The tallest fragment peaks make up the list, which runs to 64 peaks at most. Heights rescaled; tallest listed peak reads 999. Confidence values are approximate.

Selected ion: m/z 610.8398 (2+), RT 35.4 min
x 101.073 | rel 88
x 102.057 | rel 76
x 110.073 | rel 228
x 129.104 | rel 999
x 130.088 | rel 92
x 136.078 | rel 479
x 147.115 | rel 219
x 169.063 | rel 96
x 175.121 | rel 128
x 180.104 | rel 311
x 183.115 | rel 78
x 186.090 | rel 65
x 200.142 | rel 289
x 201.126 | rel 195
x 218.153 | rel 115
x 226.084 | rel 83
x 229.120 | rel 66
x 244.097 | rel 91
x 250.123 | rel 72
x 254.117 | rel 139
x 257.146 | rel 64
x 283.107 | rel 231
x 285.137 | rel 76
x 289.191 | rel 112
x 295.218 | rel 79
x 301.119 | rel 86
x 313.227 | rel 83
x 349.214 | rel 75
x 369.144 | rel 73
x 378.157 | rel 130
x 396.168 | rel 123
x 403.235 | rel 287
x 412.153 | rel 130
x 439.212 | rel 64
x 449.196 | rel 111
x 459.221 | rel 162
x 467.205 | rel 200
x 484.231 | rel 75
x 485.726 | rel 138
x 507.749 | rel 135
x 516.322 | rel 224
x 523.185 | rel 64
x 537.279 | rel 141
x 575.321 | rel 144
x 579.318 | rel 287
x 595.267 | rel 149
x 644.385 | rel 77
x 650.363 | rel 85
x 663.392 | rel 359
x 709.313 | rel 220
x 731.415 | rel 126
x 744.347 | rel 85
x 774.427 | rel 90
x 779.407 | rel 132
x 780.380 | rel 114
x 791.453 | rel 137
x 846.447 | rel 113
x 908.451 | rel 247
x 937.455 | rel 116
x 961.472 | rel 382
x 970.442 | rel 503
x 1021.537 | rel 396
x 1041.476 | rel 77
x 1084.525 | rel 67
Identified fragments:
| m/z | ion |
|---|---|
| 147.115 | y1 |
| 349.214 | y3 |
| 537.279 | y5 |
| 650.363 | y6 |
| 779.407 | y7 |
| 908.451 | y8 |
| 1021.537 | y9 |
| 575.321 | y10 2+ |
| 200.142 | b2 |
| 313.227 | b3 |
| 129.104 | y1-H2O |
| 130.088 | y1-NH3 |
| 183.115 | b2-NH3 |
| 295.218 | b3-H2O |
| 102.057 | immonium E |
Assignment: AKLEEIGMTTK (near certain, 99%)
Calculated monoisotopic mass: 1219.6482 Da | Mass error: +13.8 ppm | Bond coverage: 8 of 10 | From protein: Allantoate deiminase (allC, A0AAW9JR08) | Protein positions: 46-56 | Organism: Carnobacterium maltaromaticum | Residues the ladder does not order: G7-M8
Likely also present: IM(ox)DDSGVEIAR [z=2] - y1 175.121, y6 644.385, y7 731.415, y8 846.447, y9 961.472

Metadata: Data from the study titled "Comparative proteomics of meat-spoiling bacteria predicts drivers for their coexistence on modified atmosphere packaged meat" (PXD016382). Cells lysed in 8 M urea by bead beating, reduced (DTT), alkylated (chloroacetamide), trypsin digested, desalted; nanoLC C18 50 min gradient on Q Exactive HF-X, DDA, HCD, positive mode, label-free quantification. Conditions of this sample: material: bacterial cells; medium: meat simulation medium; time: exponential growth phase. Proteins were proteolysed with trypsin. Spectra were recorded on Q Exactive HF-X using HCD fragmentation.